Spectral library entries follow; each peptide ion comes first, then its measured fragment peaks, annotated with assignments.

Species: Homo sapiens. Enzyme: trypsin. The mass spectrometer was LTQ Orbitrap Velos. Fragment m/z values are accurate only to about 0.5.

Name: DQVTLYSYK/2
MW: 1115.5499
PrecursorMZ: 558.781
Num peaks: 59
208.91 3
225.92 5 b2-H2O
226.93 5 b2-NH3
243.97 48 b2
244.71 2
297.02 2
310.08 5 y2
314.99 2
325.04 3 b3-H2O
326.00 1
342.52 2
343.06 33 b3
396.04 1
397.11 18 y3
426.08 2 b4-H2O
427.13 1
444.10 10 b4
445.00 1 b4+i
492.02 2
492.95 1
501.27 6 y8²⁺
513.50 1
514.17 1
515.42 1
521.04 1
522.04 2
529.18 1
530.19 1
535.98 1
537.95 1
538.65 1
539.15 14 b5-H2O
540.09 8
540.63 2
541.14 10
542.13 11 y4-H2O
543.10 2
543.94 8
546.53 2
548.62 1
549.14 6
549.82 64 precursor-H2O²⁺
550.65 2
673.21 15 y5
673.99 1
702.20 2 b6-H2O
703.14 1
713.49 3
720.23 15 b6
735.26 2
773.54 1
774.26 97 y6
775.07 6 y6+i
807.23 4 b7
872.43 1
873.31 100 y7
874.13 5 y7+i
952.27 2
970.31 3 b8
Conf.: 0.99